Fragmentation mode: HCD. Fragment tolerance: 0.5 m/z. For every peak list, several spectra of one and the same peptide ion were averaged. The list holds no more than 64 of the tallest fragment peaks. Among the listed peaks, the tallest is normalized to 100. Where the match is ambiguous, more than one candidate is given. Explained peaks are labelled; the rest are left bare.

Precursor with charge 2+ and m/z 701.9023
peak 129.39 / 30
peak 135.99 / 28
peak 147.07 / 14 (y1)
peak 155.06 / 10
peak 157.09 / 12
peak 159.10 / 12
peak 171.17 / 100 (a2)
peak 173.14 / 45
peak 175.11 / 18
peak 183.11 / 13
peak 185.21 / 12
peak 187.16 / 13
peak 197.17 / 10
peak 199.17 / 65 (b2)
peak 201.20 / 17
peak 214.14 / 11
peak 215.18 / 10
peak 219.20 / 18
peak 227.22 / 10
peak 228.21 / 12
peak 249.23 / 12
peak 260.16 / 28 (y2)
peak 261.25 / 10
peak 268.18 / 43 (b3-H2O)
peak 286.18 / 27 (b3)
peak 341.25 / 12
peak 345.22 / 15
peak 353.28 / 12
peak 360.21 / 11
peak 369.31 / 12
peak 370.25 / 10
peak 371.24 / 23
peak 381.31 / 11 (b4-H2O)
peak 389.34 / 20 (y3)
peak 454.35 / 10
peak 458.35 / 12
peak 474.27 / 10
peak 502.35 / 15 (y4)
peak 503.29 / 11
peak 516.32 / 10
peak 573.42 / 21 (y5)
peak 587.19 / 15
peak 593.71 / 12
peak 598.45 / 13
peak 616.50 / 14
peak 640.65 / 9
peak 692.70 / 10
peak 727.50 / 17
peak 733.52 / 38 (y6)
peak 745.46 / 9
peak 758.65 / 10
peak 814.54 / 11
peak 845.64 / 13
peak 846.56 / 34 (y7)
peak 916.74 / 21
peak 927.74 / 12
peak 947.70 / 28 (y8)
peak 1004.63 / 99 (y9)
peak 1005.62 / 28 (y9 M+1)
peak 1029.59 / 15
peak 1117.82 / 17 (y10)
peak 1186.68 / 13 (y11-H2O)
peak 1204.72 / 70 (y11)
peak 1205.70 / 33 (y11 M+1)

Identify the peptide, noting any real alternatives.
  VVSLGTLC(cam)AIELK (prob. 0.99)

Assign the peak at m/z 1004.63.
The identity of the m/z 1004.63 peak is y9: the last 9 residues (GTLCAIELK), charge 1+.